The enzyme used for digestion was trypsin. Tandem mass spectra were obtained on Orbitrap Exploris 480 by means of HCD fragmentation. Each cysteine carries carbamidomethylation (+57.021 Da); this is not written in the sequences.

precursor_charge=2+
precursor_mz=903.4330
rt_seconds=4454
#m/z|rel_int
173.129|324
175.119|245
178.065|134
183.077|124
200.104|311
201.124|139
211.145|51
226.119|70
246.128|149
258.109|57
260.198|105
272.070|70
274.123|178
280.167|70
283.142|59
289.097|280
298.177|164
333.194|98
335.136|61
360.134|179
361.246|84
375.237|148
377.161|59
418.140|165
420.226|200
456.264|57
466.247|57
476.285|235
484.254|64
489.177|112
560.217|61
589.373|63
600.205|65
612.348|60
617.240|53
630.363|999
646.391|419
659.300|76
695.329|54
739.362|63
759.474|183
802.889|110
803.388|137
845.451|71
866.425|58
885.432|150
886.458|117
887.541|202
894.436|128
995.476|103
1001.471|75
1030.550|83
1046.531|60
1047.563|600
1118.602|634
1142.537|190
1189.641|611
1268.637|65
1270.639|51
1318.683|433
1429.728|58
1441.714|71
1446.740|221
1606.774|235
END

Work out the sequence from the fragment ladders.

Since the precursor at m/z 903.4330 has charge 2+, its neutral mass is 1804.851 Da.

y-ion series, C-terminus onward, starting at 19.018 (water plus a proton):
y1 175.119: +156.101 = R
y3 375.237: +200.118 = tentatively L/I + S, or T + V, order unknown
y4 476.285: +101.048 = T
y5 589.373: +113.088 = L/I
y6 646.391: +57.018 = G
y7 759.474: +113.083 = L/I
y8 887.541: +128.067 = Q
y9 1047.563: +160.022 = C(+57.02)
y10 1118.602: +71.039 = A
y11 1189.641: +71.039 = A
y12 1318.683: +129.042 = E
y13 1446.740: +128.057 = Q
y14 1606.774: +160.034 = C(+57.02)
Difference between MH+ and the last y ion: 199.08 = tentatively A + Q, order unknown

b series, read from the N-terminus, starting from a proton (1.007):
b2 200.104: +199.097 = tentatively A + Q, order unknown
b3 360.134: +160.030 = C(+57.02)
b5 617.240: +257.106 = tentatively A + W, or E + Q, order unknown

Partial sequence: <gap 199.097>CQEAACQLGLT<gap 200.118>R. I and L are not distinguished.

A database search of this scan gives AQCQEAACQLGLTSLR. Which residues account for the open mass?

Gap 199.097 -> AQ (199.096)
Gap 200.118 -> SL (200.116)
Peptide mass: 1804.856 Da (calculated).

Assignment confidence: near certain, 99%
Interpreted peaks: 175.119 -> y1 | 183.077 -> b2-NH3 | 200.104 -> b2 | 258.109 -> internal-QE | 289.097 -> internal-QC | 360.134 -> b3 | 375.237 -> y3 | 418.140 -> internal-CQE | 476.285 -> y4 | 489.177 -> internal-CQEA | 589.373 -> y5 | 600.205 -> b5-NH3 | 617.240 -> b5 | 646.391 -> y6 | 759.474 -> y7 | 887.541 -> y8 | 894.436 -> p-H2O(2+) | 1047.563 -> y9 | 1118.602 -> y10 | 1189.641 -> y11 | 1318.683 -> y12 | 1429.728 -> y13-NH3 | 1446.740 -> y13 | 1606.774 -> y14
Further peaks fit a co-eluting peptide: SIYGNKFEDENFTLK, 2+, precursor 902.94. Ions: 201.124 -> b2 | 260.198 -> y2 | 361.246 -> y3 | 866.425 -> y7 | 995.476 -> y8 | 1142.537 -> y9 | 1270.639 -> y10